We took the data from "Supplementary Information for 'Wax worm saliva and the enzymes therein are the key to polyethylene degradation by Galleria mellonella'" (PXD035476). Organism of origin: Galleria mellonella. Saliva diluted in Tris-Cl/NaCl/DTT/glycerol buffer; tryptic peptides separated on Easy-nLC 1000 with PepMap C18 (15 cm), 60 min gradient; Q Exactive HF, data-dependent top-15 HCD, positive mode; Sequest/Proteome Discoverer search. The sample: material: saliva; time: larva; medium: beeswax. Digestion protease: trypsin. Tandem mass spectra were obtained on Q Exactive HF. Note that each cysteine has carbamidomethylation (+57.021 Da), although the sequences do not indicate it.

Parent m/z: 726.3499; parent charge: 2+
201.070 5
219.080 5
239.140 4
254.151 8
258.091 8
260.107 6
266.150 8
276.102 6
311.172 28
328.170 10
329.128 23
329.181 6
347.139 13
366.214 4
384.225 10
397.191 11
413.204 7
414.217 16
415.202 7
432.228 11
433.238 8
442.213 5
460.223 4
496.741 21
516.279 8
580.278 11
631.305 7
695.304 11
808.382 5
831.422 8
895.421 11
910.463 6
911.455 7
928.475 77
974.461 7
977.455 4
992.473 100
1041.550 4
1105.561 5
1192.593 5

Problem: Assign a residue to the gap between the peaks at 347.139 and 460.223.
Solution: The spacing comes out at 113.084. That corresponds to leucine or isoleucine (L/I), residue mass 113.084.

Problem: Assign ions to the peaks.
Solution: 201.070: internal MS-H2O, 219.080: internal MS, 258.091: internal GMS-H2O, 260.107: b3, 276.102: internal GMS, 329.128: b4-H2O, 347.139: b4, 413.204: internal PSID, 432.228: a5, 433.238: y4, 442.213: b5-H2O, 460.223: b5, 496.741: y9 2+, 516.279: y5-CH4SO, 580.278: y5, 631.305: y6-CH4SO, 695.304: y6, 808.382: y7, 831.422: y8-CH4SO, 895.421: y8, 928.475: y9-CH4SO, 974.461: y9-H2O, 992.473: y9, 1105.561: y10, 1192.593: y11

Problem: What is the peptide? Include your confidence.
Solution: AGMSLPSIDM(+15.99)NTAK
Match probability: 99%
Alternative assignments: nothing close

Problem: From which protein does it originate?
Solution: Basic juvenile hormone-suppressible protein 1 (LOC113509921, A0A6J1WF64), residues 645 to 658; number of other genes with the same peptide: 1.

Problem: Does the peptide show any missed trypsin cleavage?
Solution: No site was missed.